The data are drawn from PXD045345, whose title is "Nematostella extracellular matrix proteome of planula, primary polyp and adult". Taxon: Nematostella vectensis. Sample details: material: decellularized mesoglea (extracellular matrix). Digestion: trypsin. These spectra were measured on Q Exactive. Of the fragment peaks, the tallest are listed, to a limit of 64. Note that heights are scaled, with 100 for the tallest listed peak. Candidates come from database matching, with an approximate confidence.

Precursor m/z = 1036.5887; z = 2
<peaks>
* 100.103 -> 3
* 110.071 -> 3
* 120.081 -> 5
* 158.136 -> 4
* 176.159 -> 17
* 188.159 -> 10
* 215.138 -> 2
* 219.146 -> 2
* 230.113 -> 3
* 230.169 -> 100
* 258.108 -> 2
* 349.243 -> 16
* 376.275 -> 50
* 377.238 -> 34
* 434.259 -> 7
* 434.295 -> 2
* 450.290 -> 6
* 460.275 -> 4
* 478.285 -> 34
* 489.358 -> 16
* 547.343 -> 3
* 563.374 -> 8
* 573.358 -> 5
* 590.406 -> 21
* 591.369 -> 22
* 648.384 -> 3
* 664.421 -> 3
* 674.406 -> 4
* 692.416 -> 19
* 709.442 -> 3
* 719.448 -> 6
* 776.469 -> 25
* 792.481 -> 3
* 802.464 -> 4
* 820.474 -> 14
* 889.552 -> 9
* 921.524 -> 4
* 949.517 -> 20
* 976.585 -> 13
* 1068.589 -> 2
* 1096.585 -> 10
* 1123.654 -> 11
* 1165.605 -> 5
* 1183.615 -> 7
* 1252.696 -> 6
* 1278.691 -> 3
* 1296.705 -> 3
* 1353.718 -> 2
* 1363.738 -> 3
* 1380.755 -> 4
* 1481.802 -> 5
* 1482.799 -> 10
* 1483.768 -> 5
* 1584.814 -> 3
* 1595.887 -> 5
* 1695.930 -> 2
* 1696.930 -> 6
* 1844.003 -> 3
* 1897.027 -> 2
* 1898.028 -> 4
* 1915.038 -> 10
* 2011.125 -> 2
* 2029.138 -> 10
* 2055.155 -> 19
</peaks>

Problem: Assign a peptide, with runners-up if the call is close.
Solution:
1. [TMT6plex]-FTLTQEFSLGETLK[TMT6plex]: 99%

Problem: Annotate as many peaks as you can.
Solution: 120.081 = immonium F, 215.138 = int(TL), 230.113 = int(TQ), 230.169 = cleaved tag, 258.108 = int(QE), 349.243 = a1, 376.275 = y1, 377.238 = b1, 450.290 = a2, 460.275 = b2-H2O, 478.285 = b2, 489.358 = y2, 563.374 = a3, 573.358 = b3-H2O, 590.406 = y3, 591.369 = b3, 664.421 = a4, 674.406 = b4-H2O, 692.416 = b4, 719.448 = y4, 776.469 = y5, 792.481 = a5, 802.464 = b5-H2O, 820.474 = b5, 889.552 = y6, 921.524 = a6, 949.517 = b6, 976.585 = y7, 1068.589 = a7, 1096.585 = b7, 1123.654 = y8, 1165.605 = b8-H2O, 1183.615 = b8, 1252.696 = y9, 1278.691 = b9-H2O, 1296.705 = b9, 1353.718 = b10, 1363.738 = y10-NH3, 1380.755 = y10, 1481.802 = y11, 1695.930 = y13

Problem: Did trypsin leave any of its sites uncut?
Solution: None were missed.